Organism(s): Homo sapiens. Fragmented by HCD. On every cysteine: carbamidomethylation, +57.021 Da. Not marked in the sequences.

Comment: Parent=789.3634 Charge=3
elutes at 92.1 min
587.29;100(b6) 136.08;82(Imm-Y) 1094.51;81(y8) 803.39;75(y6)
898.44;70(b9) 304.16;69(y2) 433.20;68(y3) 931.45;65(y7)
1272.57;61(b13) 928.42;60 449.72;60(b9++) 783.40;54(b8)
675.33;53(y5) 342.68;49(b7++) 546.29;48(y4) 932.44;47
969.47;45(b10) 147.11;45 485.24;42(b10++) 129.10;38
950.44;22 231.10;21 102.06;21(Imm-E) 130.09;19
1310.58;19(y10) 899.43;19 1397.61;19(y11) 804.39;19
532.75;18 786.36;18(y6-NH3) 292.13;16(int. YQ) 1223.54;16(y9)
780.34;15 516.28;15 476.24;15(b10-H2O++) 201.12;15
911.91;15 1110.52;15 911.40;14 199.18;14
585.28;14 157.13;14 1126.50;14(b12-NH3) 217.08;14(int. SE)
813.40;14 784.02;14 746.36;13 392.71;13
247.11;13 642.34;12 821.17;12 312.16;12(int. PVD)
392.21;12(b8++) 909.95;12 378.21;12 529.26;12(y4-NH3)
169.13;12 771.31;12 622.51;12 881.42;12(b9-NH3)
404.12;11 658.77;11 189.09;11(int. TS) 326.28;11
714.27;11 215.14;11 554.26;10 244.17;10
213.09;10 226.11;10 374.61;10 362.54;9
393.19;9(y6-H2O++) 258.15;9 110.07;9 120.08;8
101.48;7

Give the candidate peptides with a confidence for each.
RQTSGGPVDASSEYQQELERE (confident)

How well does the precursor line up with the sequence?
Taking 789.3667 as the calculated m/z, the error equals -4.2 ppm.